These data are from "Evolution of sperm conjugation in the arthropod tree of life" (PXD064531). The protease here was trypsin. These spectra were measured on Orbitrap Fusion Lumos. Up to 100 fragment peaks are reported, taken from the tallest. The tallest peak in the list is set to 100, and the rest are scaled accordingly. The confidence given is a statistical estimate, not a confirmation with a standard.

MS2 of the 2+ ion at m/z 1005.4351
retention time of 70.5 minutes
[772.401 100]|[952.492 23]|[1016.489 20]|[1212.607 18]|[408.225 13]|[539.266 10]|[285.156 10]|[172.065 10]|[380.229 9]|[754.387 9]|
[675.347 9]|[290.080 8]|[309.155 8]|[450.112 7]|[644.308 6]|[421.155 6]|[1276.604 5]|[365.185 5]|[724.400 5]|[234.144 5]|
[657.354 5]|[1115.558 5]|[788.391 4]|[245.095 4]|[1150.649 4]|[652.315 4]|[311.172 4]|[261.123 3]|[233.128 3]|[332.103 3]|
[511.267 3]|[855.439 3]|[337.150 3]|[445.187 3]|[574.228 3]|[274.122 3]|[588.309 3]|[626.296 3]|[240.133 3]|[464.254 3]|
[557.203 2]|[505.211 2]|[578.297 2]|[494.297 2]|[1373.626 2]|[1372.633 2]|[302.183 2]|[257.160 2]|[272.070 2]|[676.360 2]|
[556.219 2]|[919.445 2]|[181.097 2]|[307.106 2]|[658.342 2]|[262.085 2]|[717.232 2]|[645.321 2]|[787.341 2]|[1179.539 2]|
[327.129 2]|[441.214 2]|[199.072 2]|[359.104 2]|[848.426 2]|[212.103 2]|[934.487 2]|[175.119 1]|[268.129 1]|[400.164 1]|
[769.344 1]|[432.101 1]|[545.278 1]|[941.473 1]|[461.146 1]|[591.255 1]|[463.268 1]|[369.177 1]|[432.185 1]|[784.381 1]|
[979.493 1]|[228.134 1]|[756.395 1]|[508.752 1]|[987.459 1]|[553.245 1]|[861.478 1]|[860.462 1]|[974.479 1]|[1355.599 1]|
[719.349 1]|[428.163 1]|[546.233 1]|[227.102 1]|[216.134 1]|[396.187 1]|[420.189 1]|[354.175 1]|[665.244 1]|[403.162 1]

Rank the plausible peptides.
GNLC[Carbamidomethyl]EC[Carbamidomethyl]PYPM[Oxidation]PPNVMSK
Estimated confidence: 99%

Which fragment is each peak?
212.10,PN internal
216.13,y2-H2O
228.13,NL internal
233.13,PY-CO internal
234.14,y2
245.10,PM[Oxidation] internal
257.16,a3
261.12,PY internal
262.09,C[Carbamidomethyl]E-CO internal
268.13,b3-NH3
272.07,C[Carbamidomethyl]E-H2O internal
274.12,LC[Carbamidomethyl] internal
285.16,b3
290.08,C[Carbamidomethyl]E internal
309.16,PPN internal
311.17,PNV internal
365.19,y3
403.16,LC[Carbamidomethyl]E internal
408.23,PPNV internal
421.16,C[Carbamidomethyl]PY internal
428.16,b4-NH3
432.10,C[Carbamidomethyl]EC[Carbamidomethyl]-H2O internal
445.19,b4
450.11,C[Carbamidomethyl]EC[Carbamidomethyl] internal
464.25,y4
505.21,PYPM[Oxidation] internal
508.75,y9²⁺
539.27,PPNVM internal
546.23,a5
553.25,PM[Oxidation]PPN internal
556.22,b5-H2O
557.20,b5-NH3
574.23,b5
578.30,y5
626.30,PPNVMS internal
652.32,PM[Oxidation]PPNV internal
675.35,y6
717.23,b6-NH3
754.39,y7-H2O
772.40,y7
855.44,y8-CH4SO
919.45,y8
952.49,y9-CH4SO
1016.49,y9
1115.56,y10-CH4SO
1212.61,y11-CH4SO
1276.60,y11
1372.63,y12-CH4SO
1373.63,y12-CH4SO+i

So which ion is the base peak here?
The peak at m/z 772.401 is assigned to y7, which represents the last 7 residues (PPNVMSK), charge 1+.

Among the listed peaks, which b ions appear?
b3, b4 and b5.

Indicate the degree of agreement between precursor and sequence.
Calc. m/z 1005.4330, error +2.1 ppm.